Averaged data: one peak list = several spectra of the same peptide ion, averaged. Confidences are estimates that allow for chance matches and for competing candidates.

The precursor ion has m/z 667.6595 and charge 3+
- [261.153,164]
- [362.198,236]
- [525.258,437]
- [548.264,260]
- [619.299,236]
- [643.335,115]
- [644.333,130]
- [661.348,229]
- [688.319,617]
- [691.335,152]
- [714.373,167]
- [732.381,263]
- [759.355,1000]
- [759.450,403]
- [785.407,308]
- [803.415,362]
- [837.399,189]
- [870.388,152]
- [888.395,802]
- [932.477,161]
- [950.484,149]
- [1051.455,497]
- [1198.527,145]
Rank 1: LFTADIAAFYEAYYTNK (0.99)
PTMs: none; Elemental formula: C96H133N19O28; Calculated monoisotopic mass: 1999.9567 Da; Order taken from the database: L1-F2, A4-D5, Y14-K17
Ions assigned:
525.258  y_4
688.319  y_5
759.355  y_6
888.395  y_7
1051.455  y_8
1198.527  y_9
261.153  b_2
362.198  b_3
548.264  b_5
661.348  b_6
732.381  b_7
803.415  b_8
950.484  b_9
870.388  y_7-H2O
643.335  b_6-H2O
714.373  b_7-H2O
785.407  b_8-H2O
932.477  b_9-H2O

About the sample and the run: Sample species: Zea mays. Ions fragmented via CID.